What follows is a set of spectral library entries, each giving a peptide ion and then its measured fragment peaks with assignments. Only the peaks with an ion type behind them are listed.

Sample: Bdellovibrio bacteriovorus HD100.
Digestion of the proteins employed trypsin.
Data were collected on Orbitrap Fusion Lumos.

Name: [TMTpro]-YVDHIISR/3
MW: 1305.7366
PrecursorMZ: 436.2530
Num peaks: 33
110.071 65 imm. H
136.075 15 imm. Y
175.119 19 y1
223.155 8 int. HI-28
245.124 16 y2-17
251.150 5 int. HI
253.092 7 int. DH
262.150 18 y2
305.213 9 intact tag
313.192 18 y5^2+
352.161 4 int. VDH
357.223 8 y3-18
358.206 4 y3-17
366.176 5 int. DHI
375.234 77 y3
410.219 24 b4^2+
440.282 15 a1
468.277 45 b1
488.318 76 y4
539.350 3 a2
567.345 15 b2
607.365 2 y5-18
608.353 3 y5-17
625.377 35 y5
682.372 100 b3
722.393 3 y6-18
723.381 2 y6-17
740.403 21 y6
791.438 2 a4
801.421 5 b4-18
819.430 6 b4
821.460 6 y7-18
839.471 17 y7
Confidence in the match: near certain

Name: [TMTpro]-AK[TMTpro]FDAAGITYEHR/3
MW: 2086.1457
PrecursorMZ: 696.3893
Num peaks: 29
294.167 6 y2-18
295.151 9 y2-17
305.214 11 intact tag
312.177 76 y2
348.256 5 a1
376.251 15 b1
404.779 12 b2^2+
441.219 4 y3
478.313 7 b3^2+
535.827 64 b4^2+
571.346 15 b5^2+
606.865 12 b6^2+
635.375 30 b7^2+
690.382 10 precursor-18^3+
690.714 17 precursor-17^3+
691.916 18 b8^2+
705.330 17 y5
733.435 13 b9-18^2+
742.441 17 b9^2+
814.968 6 b10-18^2+
818.413 6 y6
856.454 13 y12^2+
875.435 22 y7
888.494 24 b11^2+
946.473 19 y8
1000.484 6 y9-17
1017.509 100 y9
1132.535 18 y10
1279.600 18 y11
Confidence in the match: near certain

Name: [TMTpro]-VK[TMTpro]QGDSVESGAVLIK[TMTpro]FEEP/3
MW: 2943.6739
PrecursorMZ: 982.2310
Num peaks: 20
305.214 21 intact tag
376.286 8 a1
404.283 27 b1
482.825 9 b3^2+
568.848 83 b5^2+
612.365 37 b6^2+
661.897 43 b7^2+
726.420 66 b8^2+
769.935 24 b9^2+
789.442 24 b10-18^2+
798.448 40 b10^2+
833.966 100 b11^2+
838.463 20 int. K[TMTpro]FEE
883.499 78 b12^2+
940.038 52 b13^2+
953.526 43 y5
996.581 21 b14^2+
1066.613 15 y6
1136.691 9 b5
1271.207 9 y18^2+
Confidence in the match: near certain

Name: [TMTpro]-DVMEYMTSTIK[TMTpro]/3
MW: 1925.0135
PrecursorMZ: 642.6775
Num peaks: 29
136.075 46 imm. Y
215.084 2 int. MT-18
233.095 4 int. MT
267.115 2 int. YM-28
282.705 2 y2^2+
295.110 2 int. YM
305.214 4 intact tag
378.147 4 int. YMT-18
396.158 2 int. YMT
420.240 13 b1
451.319 77 y1
491.313 2 a2
519.308 21 b2
564.402 36 y2
622.354 2 a3
647.438 2 y3-18
650.348 28 b3
665.450 16 y3
751.396 7 a4
752.480 14 y4
779.390 100 b4
853.528 9 y5
914.458 9 a5
942.453 49 b5
984.570 1 y6
1045.500 1 a6
1073.493 7 b6
1156.533 1 b7-18
1344.602 1 b9-18
Confidence in the match: near certain

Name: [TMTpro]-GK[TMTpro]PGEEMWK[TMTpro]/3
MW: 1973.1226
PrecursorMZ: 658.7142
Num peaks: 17
305.214 42 intact tag
362.235 12 b1
397.772 33 b2^2+
451.320 77 y1
539.330 22 b5^2+
603.851 36 b6^2+
637.401 59 y2
669.372 29 b7^2+
762.410 13 b8^2+
766.542 8 a2
768.437 25 y3
794.538 24 b2
806.954 10 y8^2+
897.479 20 y4
1180.598 100 y7
1206.697 8 b6
1337.731 9 b7
Confidence in the match: near certain